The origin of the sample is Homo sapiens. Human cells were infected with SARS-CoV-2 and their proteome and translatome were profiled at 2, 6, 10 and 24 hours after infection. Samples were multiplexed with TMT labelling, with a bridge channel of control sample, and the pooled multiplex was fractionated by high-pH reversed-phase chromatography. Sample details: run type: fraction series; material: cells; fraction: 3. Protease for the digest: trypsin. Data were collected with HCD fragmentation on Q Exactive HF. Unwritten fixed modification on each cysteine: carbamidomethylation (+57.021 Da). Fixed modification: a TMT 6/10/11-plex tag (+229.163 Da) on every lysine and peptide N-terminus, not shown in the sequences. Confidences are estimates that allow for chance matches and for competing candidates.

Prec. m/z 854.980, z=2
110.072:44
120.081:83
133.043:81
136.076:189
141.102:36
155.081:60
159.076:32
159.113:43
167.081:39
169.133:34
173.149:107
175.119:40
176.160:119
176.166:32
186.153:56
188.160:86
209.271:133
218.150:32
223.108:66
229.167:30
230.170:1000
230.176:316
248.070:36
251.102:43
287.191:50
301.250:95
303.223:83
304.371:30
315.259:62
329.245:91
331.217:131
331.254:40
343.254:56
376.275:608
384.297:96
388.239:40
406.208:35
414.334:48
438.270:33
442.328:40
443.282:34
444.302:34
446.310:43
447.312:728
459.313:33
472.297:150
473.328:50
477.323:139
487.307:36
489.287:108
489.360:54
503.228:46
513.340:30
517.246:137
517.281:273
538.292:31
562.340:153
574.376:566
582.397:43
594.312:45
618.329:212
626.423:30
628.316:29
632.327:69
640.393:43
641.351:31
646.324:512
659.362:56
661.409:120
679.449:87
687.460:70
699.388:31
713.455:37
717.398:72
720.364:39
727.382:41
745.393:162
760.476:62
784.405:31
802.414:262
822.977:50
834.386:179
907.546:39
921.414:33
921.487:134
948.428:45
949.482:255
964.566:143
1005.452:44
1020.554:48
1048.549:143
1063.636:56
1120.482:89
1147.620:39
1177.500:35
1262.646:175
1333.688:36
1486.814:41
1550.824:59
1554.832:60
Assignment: TGEEVGFVVDAK
Estimated probability: 0.99
Modified residues: only the fixed ones | Formula: C71[13C]8H127N15[15N]2O24 | Explained intensity: 54% | Source protein: Filamin-B (FLNB, O75369) | Location: 1630-1641 | Species: Homo sapiens | Observed mass: 1707.945 Da
Assigned peaks: 120.081 (imm(F)), 230.170 (cleaved tag), 303.223 (a1), 331.217 (b1), 376.275 (y1), 388.239 (b2), 447.312 (y2), 489.287 (a3), 517.281 (b3), 562.340 (y3), 618.329 (a4), 628.316 (b4-18), 646.324 (b4), 661.409 (y4), 717.398 (a5), 727.382 (b5-18), 745.393 (b5), 760.476 (y5), 784.405 (b6-18), 802.414 (b6), 907.546 (y6), 921.487 (a7), 949.482 (b7), 964.566 (y7), 1020.554 (a8), 1048.549 (b8), 1063.636 (y8), 1147.620 (b9), 1262.646 (b10), 1333.688 (b11)